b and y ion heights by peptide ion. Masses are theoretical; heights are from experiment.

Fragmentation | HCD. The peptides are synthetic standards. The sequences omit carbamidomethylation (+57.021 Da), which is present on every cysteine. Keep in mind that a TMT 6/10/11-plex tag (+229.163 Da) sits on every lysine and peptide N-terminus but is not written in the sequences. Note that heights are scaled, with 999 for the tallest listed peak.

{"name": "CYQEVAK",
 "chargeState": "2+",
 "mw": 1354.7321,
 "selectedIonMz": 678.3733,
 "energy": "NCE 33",
 "MZ": [376.276, 390.201, 447.313, 546.381, 553.264, 675.424, 681.323, 803.482, 810.365, 909.434, 966.546],
 "I": [829, 999, 919, 669, 549, 519, 589, 529, 969, 509, 410],
 "annotation": ["y1", "b1", "y2", "y3", "b2", "y4", "b3", "y5", "b4", "b5", "y6"]}

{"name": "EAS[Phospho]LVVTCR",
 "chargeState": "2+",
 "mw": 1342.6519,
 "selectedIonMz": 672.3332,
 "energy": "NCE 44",
 "MZ": [175.119, 335.150, 359.213, 430.250, 436.197, 535.266, 634.334, 747.418, 809.401],
 "I": [999, 220, 819, 290, 220, 200, 110, 120, 20],
 "annotation": ["y1", "y2", "b1", "b2", "y3", "y4", "y5", "y6", "b5"]}

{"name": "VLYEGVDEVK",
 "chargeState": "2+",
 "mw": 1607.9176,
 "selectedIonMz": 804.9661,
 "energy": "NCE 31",
 "MZ": [329.239, 376.276, 442.323, 475.344, 604.387, 605.386, 719.414, 734.429, 791.450, 818.482, 875.504, 890.518, 1004.546, 1005.545, 1134.588, 1167.609, 1233.656, 1280.694],
 "I": [989, 679, 829, 410, 999, 659, 440, 839, 290, 140, 969, 330, 649, 979, 549, 849, 380, 969],
 "annotation": ["b1", "y1", "b2", "y2", "y3", "b3", "y4", "b4", "b5", "y5", "y6", "b6", "y7", "b7", "b8", "y8", "b9", "y9"]}

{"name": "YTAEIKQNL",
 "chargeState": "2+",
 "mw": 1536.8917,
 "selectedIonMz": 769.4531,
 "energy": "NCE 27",
 "MZ": [393.234, 494.281, 565.318, 582.855, 646.884, 694.361, 703.906, 731.461, 807.445, 844.545, 973.588, 1044.625, 1145.673, 1164.703],
 "I": [579, 240, 190, 440, 729, 390, 999, 320, 290, 250, 120, 230, 400, 80],
 "annotation": ["b1", "b2", "b3", "b6²⁺", "b7²⁺", "b4", "b8²⁺", "y4", "b5", "y5", "y6", "y7", "y8", "b6"]}

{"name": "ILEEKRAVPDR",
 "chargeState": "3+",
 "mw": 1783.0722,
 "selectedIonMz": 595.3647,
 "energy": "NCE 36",
 "MZ": [175.119, 343.254, 387.199, 456.338, 535.835, 536.344, 557.304, 585.381, 600.357, 614.395, 649.913, 699.448, 713.405, 714.424, 721.420, 805.488],
 "I": [999, 80, 50, 30, 150, 100, 30, 90, 60, 40, 30, 60, 20, 100, 50, 999],
 "annotation": ["y1", "b1", "y3", "b2", "y7²⁺", "b5²⁺", "y5", "b3", "y8²⁺", "b6²⁺", "b7²⁺", "b8²⁺", "y6", "b4", "y10²⁺", "b10²⁺"]}

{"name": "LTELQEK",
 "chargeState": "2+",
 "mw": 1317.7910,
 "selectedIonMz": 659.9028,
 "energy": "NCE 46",
 "MZ": [343.254, 376.276, 444.302, 505.318, 573.345, 633.377, 686.429, 746.461, 814.487, 943.530, 976.551],
 "I": [649, 999, 310, 220, 639, 160, 200, 70, 80, 70, 50],
 "annotation": ["b1", "y1", "b2", "y2", "b3", "y3", "b4", "y4", "b5", "b6", "y6"]}

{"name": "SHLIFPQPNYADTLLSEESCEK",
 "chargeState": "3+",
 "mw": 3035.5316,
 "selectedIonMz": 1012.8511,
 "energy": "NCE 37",
 "MZ": [284.176, 317.202, 340.718, 376.276, 414.252, 454.261, 462.779, 505.318, 526.808, 567.345, 575.335, 632.356, 665.349, 680.429, 713.888, 749.406, 752.381, 806.920, 827.498, 857.444, 881.424, 924.550, 1010.466, 1014.044, 1052.609, 1097.498, 1210.582, 1263.705, 1323.666, 1424.714, 1539.741, 1610.778],
 "I": [80, 60, 100, 400, 140, 410, 40, 190, 180, 699, 20, 160, 230, 969, 130, 60, 340, 70, 999, 40, 240, 40, 200, 110, 509, 500, 260, 20, 60, 40, 40, 30],
 "annotation": ["b3²⁺", "b1", "b4²⁺", "y1", "b5²⁺", "b2", "b6²⁺", "y2", "b7²⁺", "b3", "b8²⁺", "b9²⁺", "y3", "b4", "b10²⁺", "b11²⁺", "y4", "b12²⁺", "b5", "b13²⁺", "y5", "b6", "y6", "b16²⁺", "b7", "y7", "y8", "b9", "y9", "y10", "y11", "y12"]}

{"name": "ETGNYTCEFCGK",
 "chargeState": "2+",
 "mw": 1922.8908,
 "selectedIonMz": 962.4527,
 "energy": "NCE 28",
 "MZ": [359.213, 376.276, 433.297, 460.260, 517.282, 593.328, 631.325, 740.396, 783.350, 794.388, 869.439, 895.436, 1029.469, 1055.467, 1130.517, 1184.509, 1293.581, 1331.578, 1464.645, 1491.608, 1565.693],
 "I": [999, 340, 579, 410, 210, 500, 440, 659, 90, 430, 300, 320, 380, 160, 440, 340, 220, 170, 130, 110, 200],
 "annotation": ["b1", "y1", "y2", "b2", "b3", "y3", "b4", "y4", "y11²⁺", "b5", "y5", "b6", "y6", "b7", "y7", "b8", "y8", "b9", "y10", "b10", "y11"]}

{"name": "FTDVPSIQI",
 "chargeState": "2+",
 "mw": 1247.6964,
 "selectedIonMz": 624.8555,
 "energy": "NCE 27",
 "MZ": [132.102, 260.160, 373.245, 557.329, 593.313, 692.382, 876.466, 989.551, 1117.609],
 "I": [30, 330, 50, 140, 250, 999, 450, 549, 50],
 "annotation": ["y1", "y2", "y3", "y5", "b3", "b4", "b6", "b7", "b8"]}